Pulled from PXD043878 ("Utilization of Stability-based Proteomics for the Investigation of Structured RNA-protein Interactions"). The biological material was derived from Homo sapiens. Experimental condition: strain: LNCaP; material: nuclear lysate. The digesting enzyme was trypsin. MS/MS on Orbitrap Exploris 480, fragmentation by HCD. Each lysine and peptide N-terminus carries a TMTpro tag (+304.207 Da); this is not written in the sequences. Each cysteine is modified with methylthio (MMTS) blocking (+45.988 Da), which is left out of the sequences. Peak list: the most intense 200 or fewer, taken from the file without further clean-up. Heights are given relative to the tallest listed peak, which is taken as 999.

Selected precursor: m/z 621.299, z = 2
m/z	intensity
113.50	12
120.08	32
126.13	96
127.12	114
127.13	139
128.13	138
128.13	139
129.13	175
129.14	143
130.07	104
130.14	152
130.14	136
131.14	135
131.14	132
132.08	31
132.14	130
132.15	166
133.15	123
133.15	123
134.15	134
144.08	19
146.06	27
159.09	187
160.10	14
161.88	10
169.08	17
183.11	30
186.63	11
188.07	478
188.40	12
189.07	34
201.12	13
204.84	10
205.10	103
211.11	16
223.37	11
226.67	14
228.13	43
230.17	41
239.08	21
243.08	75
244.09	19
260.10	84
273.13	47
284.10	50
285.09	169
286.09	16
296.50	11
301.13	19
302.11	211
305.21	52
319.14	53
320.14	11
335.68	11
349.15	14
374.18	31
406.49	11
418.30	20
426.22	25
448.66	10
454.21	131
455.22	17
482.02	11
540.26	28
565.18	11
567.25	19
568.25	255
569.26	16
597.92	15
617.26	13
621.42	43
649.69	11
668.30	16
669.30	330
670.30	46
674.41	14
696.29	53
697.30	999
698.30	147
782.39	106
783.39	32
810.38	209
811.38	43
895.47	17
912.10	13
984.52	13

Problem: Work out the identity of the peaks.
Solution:
205.10 → y(1)
319.14 → y(2)
454.21 → b(1)
568.25 → b(2)
697.30 → b(3)
810.38 → b(4)
301.13 → y(2)-H2O
302.11 → y(2)-NH3
426.22 → a(1)
540.26 → a(2)
669.30 → a(3)
782.39 → a(4)
228.13 → int(IN)
244.09 → int(NE)
159.09 → W immonium
305.21 → tag ion
126.13 → tag reporter
127.12 → tag reporter
127.13 → tag reporter
128.13 → tag reporter
128.13 → tag reporter
129.13 → tag reporter
129.14 → tag reporter
130.14 → tag reporter
130.14 → tag reporter
131.14 → tag reporter
131.14 → tag reporter
132.14 → tag reporter
132.15 → tag reporter
133.15 → tag reporter
133.15 → tag reporter
134.15 → tag reporter
160.10 → W immonium isotope
320.14 → y(2) isotope
455.22 → b(1) isotope
569.26 → b(2) isotope
670.30 → a(3) isotope
698.30 → b(3) isotope
783.39 → a(4) isotope
811.38 → b(4) isotope

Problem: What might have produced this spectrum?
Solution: CNEIINW
Reliability: near certain

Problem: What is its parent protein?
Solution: Heat shock cognate 71 kDa protein (HSPA8, P11142), residues 574 to 580.

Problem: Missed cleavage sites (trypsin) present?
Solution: No, none.